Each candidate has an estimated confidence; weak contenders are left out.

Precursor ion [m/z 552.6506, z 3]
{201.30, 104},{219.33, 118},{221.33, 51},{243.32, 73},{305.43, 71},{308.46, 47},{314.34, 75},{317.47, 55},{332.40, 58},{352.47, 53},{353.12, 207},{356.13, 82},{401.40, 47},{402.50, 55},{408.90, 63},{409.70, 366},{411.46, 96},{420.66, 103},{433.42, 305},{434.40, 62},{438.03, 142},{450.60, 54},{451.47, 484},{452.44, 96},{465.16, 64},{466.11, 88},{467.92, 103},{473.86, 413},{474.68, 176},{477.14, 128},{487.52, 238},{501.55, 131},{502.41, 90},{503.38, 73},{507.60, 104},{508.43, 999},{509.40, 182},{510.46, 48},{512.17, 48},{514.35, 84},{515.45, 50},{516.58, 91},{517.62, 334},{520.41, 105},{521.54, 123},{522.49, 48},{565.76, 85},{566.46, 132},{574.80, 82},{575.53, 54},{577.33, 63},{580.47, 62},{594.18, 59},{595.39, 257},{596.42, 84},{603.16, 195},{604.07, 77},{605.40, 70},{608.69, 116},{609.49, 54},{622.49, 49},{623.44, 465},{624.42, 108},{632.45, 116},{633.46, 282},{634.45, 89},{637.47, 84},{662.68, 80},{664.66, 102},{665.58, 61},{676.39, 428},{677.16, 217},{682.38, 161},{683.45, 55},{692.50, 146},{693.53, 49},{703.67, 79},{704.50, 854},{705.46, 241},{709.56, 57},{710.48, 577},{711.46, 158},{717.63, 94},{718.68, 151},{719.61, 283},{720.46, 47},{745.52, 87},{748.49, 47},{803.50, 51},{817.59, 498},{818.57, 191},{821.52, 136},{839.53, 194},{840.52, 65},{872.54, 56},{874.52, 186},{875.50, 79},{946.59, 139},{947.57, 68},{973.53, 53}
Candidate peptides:
  [iTRAQ8plex]-QSLAIESDGK[iTRAQ8plex] (confidence 0.99)
Matched intensity: 51%; Bond coverage: 8 of 9; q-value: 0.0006; Protein: Phosphatidylcholine transfer protein (Pctp, P53809); Neutral mass: 1654.930 Da; Residues whose order the peaks leave open: Q1-S2
Assigned peaks: {"409.70": "b5²⁺", "433.42": "b1 or y1-H2O", "451.47": "y1", "452.44": "y1 13C", "473.86": "b6²⁺", "477.14": "y6²⁺", "508.43": "y2", "509.40": "y2 13C", "517.62": "b7²⁺", "520.41": "b2", "574.80": "b8²⁺", "623.44": "y3", "624.42": "y3 13C", "633.46": "b3", "634.45": "b3 13C", "692.50": "y4-H2O", "704.50": "b4", "705.46": "b4 13C", "710.48": "y4", "711.46": "y4 13C", "817.59": "b5", "818.57": "b5 13C", "839.53": "y5", "840.52": "y5 13C", "946.59": "b6", "947.57": "b6 13C"}

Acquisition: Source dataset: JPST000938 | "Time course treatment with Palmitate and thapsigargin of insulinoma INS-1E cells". Sample source (organism): Rattus rattus. Sample conditions: material: INS-1E insulinoma cells; strain: INS-1E. Proteolytic enzyme: trypsin. The measurements used LTQ Orbitrap Velos as the mass spectrometer and CID for fragmentation. Fragment tolerance: 0.5 m/z.